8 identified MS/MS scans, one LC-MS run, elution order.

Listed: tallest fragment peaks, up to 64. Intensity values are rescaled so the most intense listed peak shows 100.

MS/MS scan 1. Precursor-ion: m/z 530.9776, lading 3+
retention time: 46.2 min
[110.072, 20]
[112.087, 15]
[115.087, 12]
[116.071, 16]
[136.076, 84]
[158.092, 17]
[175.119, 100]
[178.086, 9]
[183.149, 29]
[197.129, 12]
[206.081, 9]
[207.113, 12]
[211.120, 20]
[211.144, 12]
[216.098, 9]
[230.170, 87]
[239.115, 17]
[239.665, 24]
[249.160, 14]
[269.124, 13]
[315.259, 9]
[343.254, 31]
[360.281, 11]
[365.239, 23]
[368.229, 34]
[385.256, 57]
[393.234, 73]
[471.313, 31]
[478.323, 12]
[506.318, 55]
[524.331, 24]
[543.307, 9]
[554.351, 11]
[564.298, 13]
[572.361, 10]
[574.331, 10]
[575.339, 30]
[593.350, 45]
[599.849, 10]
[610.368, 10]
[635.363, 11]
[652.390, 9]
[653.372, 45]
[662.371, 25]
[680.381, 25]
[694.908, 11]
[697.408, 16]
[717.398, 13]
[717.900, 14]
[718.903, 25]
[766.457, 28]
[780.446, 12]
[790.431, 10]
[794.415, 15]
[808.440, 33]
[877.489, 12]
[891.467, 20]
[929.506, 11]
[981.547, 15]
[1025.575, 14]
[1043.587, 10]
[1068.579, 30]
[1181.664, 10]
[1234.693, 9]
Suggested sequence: (+229.16)-YISSQIERPIR
Confidence in the match: very high, 99%
Matched intensity: 66%
Cleavages seen: 7 of 10
Measured neutral mass: 1589.911 Da
Ions assigned: immonium R-NH3 (112.087); immonium Y (136.076); y1-NH3 (158.092); y1 (175.119); internal PI-CO (183.149); internal PI (211.144); internal SQ (216.098); tag ion (230.170); a1 (365.239); y3-NH3 (368.229); y3 (385.256); b1 (393.234); a2 (478.323); b2 (506.318); y4-NH3 (524.331); y9²⁺ (543.307); b3-H2O (575.339); b3 (593.350); y10²⁺ (599.849); y5-H2O (652.390); y5-NH3 (653.372); b4-H2O (662.371); b4 (680.381); y6-NH3 (766.457); a5 (780.446); b5-H2O (790.431); b5 (808.440); y8-NH3 (981.547); y9-NH3 (1068.579); y10-NH3 (1181.664)
Likely interfering peptide: (+229.16)-IQTQPGYANTLR (3+), giving b2 (471.313); b3 (572.361); y5 (574.331); y7 (794.415); y8 (891.467)

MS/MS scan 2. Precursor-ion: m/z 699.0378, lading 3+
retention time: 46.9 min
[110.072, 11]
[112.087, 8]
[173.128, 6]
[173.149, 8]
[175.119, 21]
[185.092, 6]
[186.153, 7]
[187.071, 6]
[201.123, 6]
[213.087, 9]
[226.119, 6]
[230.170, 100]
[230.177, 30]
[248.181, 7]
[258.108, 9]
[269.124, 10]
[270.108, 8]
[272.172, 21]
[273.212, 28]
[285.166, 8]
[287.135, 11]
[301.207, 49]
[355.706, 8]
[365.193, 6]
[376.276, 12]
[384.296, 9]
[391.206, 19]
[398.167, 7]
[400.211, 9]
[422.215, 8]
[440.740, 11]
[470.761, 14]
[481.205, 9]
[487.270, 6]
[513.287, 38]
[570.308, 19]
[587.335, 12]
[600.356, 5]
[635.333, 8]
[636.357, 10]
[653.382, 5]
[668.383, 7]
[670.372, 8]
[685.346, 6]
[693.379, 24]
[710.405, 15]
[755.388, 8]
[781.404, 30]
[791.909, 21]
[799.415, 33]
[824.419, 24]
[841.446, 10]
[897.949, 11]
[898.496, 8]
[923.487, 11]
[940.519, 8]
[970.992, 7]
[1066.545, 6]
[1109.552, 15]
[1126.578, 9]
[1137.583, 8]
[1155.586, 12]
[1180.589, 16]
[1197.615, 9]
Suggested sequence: (+229.16)-APDGQTVAGEVMGPQRPR
Confidence in the match: very high, 99%
Matched intensity: 75%
Cleavages seen: 12 of 17
Measured neutral mass: 2094.092 Da
Ions assigned: immonium R-NH3 (112.087); internal TV-CO (173.128); y1 (175.119); internal PD-CO (185.092); internal GE (187.071); internal TV (201.123); internal PD (213.087); internal PQ (226.119); tag ion (230.170); internal AGE (258.108); internal GQT-H2O (269.124); internal PDG (270.108); y2 (272.172); a1 (273.212); internal QR (285.166); internal GQT (287.135); b1 (301.207); y6²⁺ (355.706); internal PDGQ (398.167); y8²⁺ (470.761); b3 (513.287); b4 (570.308); y5-NH3 (636.357); y5 (653.382); y6-NH3 (693.379); y6 (710.405); b6-H2O (781.404); y15²⁺ (791.909); b6 (799.415); y7-NH3 (824.419); y7 (841.446); y17²⁺ (897.949); y8-NH3 (923.487); y8 (940.519); y10-NH3 (1109.552); y10 (1126.578); b10-H2O (1137.583); b10 (1155.586); y11-NH3 (1180.589); y11 (1197.615)

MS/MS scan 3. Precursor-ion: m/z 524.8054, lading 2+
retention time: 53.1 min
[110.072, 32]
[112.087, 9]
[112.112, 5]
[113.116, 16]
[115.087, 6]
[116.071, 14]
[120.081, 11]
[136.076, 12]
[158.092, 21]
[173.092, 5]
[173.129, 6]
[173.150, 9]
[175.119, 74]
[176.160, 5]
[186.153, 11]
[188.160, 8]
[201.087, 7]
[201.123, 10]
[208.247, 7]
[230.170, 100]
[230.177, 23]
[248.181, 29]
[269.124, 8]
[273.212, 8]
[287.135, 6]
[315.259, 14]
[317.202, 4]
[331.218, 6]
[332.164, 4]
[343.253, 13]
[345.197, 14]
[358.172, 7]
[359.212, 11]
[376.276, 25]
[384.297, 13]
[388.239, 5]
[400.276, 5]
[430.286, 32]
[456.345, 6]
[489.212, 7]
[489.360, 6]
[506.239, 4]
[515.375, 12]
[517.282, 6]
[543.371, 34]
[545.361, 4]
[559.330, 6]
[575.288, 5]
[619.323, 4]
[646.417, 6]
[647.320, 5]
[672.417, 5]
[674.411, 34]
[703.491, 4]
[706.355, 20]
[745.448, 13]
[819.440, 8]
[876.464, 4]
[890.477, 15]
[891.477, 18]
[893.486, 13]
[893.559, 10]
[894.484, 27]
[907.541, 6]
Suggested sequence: (+229.16)-ISIMAER
Confidence in the match: very high, 99%
Matched intensity: 47%
Cleavages seen: 6 of 6
Measured neutral mass: 1047.596 Da
Ions assigned: immonium R-NH3 (112.087); y1-NH3 (158.092); y1 (175.119); tag ion (230.170); y2-NH3 (287.135); a1 (315.259); internal SIM (332.164); b1 (343.253); y3-NH3 (358.172); b2 (430.286); y4-NH3 (489.212); y4 (506.239); a3 (515.375); b3 (543.371); y5 (619.323); a4 (646.417); b4 (674.411); y6 (706.355); b5 (745.448)

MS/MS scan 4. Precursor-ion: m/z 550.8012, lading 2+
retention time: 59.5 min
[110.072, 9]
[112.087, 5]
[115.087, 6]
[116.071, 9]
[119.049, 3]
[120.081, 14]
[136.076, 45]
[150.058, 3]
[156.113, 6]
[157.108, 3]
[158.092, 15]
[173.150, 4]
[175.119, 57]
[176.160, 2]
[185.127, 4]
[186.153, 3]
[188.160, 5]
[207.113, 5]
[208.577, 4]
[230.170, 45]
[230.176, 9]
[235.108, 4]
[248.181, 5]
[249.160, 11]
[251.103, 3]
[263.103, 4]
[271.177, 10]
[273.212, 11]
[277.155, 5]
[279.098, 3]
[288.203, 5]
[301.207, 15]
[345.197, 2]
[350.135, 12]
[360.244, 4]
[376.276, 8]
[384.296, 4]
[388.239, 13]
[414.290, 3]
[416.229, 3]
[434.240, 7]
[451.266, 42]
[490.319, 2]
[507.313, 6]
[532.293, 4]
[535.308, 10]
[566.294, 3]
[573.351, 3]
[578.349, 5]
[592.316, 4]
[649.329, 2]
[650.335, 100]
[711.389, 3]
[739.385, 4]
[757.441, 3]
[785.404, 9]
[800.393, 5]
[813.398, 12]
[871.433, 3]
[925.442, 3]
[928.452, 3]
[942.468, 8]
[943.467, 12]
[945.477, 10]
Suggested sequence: (+229.16)-ASFDYLR
Confidence in the match: very high, 99%
Matched intensity: 75%
Cleavages seen: 6 of 6
Measured neutral mass: 1099.588 Da
Ions assigned: immonium R-NH3 (112.087); immonium F (120.081); immonium Y (136.076); y1-H2O (157.108); y1-NH3 (158.092); y1 (175.119); internal SF-CO (207.113); tag ion (230.170); internal SF (235.108); internal YL-CO (249.160); internal DY-CO (251.103); internal FD (263.103); y2-NH3 (271.177); a1 (273.212); internal YL (277.155); internal DY (279.098); y2 (288.203); b1 (301.207); internal SFD (350.135); a2 (360.244); b2 (388.239); y3-NH3 (434.240); y3 (451.266); a3 (507.313); b3 (535.308); y4 (566.294); b4 (650.335); a5 (785.404); y6 (800.393); b5 (813.398)

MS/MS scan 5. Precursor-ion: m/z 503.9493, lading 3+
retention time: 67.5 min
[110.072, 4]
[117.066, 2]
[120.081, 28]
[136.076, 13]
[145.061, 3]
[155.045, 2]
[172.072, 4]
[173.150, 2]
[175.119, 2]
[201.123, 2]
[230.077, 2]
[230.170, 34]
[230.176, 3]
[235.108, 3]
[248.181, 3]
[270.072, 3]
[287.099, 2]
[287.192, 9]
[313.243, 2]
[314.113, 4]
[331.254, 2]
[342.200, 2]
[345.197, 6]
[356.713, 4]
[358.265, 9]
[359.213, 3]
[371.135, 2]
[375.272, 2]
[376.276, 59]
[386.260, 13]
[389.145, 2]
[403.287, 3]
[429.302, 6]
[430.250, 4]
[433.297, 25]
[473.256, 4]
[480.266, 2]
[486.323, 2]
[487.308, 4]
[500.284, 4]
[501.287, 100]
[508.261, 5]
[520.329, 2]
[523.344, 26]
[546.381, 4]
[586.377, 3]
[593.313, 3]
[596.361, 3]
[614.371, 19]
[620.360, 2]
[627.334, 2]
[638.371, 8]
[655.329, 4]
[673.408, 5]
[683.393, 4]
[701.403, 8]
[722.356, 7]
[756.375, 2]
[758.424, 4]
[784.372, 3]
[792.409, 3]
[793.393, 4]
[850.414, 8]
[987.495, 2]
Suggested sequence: (+229.16)-GVDLSGNDFK(+229.16)
Confidence in the match: very high, 99%
Matched intensity: 69%
Cleavages seen: 9 of 9
Measured neutral mass: 1508.826 Da
Ions assigned: internal SG-CO (117.066); immonium F (120.081); internal SG (145.061); internal GN (172.072); internal LS (201.123); internal ND (230.077); tag ion (230.170); internal GND (287.099); b1 (287.192); a2 (358.265); y1 (376.276); b2 (386.260); b3 (501.287); y2 (523.344); a4 (586.377); b4-H2O (596.361); b4 (614.371); y3-H2O (620.360); y3 (638.371); a5 (673.408); b5-H2O (683.393); b5 (701.403); b6 (758.424); y5-NH3 (792.409); b8 (987.495)

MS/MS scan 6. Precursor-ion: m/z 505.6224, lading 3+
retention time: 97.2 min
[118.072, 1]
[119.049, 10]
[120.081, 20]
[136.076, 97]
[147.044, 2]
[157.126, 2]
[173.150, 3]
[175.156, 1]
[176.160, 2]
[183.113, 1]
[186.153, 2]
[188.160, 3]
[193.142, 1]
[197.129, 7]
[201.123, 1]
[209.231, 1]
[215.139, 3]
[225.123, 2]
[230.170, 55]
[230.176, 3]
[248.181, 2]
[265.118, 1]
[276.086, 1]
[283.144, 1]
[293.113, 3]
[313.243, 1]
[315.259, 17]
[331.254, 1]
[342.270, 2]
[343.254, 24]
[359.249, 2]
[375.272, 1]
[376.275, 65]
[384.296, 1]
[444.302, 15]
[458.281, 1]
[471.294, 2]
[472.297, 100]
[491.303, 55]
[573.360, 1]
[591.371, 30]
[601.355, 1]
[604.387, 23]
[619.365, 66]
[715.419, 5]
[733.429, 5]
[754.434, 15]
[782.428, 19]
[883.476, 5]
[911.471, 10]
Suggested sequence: (+229.16)-IEFYELDK(+229.16)
Confidence in the match: very high, 99%
Matched intensity: 91%
Cleavages seen: 7 of 7
Measured neutral mass: 1513.845 Da
Ions assigned: immonium F (120.081); immonium Y (136.076); tag ion (230.170); internal YE-CO (265.118); internal YE (293.113); a1 (315.259); b1 (343.254); y1-NH3 (359.249); y1 (376.275); a2 (444.302); b2 (472.297); y2 (491.303); a3 (591.371); b3-H2O (601.355); y3 (604.387); b3 (619.365); y4-H2O (715.419); y4 (733.429); a4 (754.434); b4 (782.428); a5 (883.476); b5 (911.471)

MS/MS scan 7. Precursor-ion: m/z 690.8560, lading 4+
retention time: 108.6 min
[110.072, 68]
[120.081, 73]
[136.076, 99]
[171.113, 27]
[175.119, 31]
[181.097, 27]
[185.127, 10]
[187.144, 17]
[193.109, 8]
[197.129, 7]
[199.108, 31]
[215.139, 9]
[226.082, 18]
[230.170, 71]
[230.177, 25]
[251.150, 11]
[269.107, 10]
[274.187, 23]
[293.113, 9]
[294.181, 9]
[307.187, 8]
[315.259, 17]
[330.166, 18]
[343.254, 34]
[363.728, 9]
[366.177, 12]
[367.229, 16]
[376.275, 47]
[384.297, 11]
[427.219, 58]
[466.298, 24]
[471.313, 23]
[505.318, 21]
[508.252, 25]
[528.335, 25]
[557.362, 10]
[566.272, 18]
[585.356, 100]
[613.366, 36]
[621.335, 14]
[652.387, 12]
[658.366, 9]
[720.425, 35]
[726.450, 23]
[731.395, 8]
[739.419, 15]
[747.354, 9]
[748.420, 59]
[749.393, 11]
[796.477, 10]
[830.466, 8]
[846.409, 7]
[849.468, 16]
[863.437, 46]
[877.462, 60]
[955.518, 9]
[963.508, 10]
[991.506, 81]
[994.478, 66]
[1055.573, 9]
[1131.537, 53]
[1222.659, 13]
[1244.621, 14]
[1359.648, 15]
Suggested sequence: (+229.16)-IQGGYENVPTIDIHMNQIGFER
Confidence in the match: very high, 99%
Matched intensity: 78%
Cleavages seen: 16 of 21
Measured neutral mass: 2759.395 Da
Ions assigned: immonium H (110.072); immonium F (120.081); immonium Y (136.076); internal IG (171.113); y1 (175.119); internal PT-H2O (181.097); internal TI-CO (187.144); internal VP (197.129); internal PT (199.108); internal TI (215.139); tag ion (230.170); internal IH (251.150); internal HM (269.107); internal YE (293.113); a1 (315.259); internal TID (330.166); b1 (343.254); internal DIH (366.177); internal PTID (427.219); b2 (471.313); y4 (508.252); b3 (528.335); a4 (557.362); y9²⁺ (566.272); b4 (585.356); y5 (621.335); a5 (720.425); b5-NH3 (731.395); b5 (748.420); y6 (749.393); y7-NH3 (846.409); a6 (849.468); y7 (863.437); b6 (877.462); a7 (963.508); b7 (991.506); y8 (994.478); y9 (1131.537); y10 (1244.621); y11 (1359.648)

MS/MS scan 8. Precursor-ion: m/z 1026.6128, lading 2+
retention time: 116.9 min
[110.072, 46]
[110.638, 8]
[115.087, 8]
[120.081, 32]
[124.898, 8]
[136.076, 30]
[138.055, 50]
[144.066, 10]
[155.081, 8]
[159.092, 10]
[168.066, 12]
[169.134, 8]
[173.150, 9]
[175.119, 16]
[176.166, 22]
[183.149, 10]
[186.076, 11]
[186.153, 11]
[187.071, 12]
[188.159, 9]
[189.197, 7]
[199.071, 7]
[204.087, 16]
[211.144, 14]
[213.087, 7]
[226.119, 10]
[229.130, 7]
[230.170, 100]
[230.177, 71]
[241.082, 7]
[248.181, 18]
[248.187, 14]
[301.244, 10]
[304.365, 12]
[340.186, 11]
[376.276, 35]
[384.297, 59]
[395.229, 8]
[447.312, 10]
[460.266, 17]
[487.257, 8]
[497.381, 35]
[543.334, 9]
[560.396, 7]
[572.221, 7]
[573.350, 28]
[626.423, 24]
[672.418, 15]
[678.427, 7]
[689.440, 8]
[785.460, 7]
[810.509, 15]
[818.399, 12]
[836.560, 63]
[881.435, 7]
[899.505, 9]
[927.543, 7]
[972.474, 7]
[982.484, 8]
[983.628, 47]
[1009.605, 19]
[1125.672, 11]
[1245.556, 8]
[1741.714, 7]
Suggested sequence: (+229.16)-VVDELNLLHTELAK(+229.16)
Confidence in the match: very high, 99%
Matched intensity: 24%
Cleavages seen: 8 of 13
Measured neutral mass: 2051.211 Da
Ions assigned: immonium H (110.072); tag ion (230.170); a1 (301.244); y1 (376.276); y2 (447.312); b3 (543.334); y3 (560.396); y4-NH3 (672.418); y4 (689.440); b5 (785.460); b6 (899.505); y6 (927.543); b8 (1125.672)

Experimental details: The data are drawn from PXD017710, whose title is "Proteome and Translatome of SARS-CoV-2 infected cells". Sample organism: Homo sapiens. Sample details: run type: fraction series; material: cells; fraction: 4. The proteins were cleaved with trypsin. Fragmentation was carried out by HCD, with Q Exactive HF as the instrument.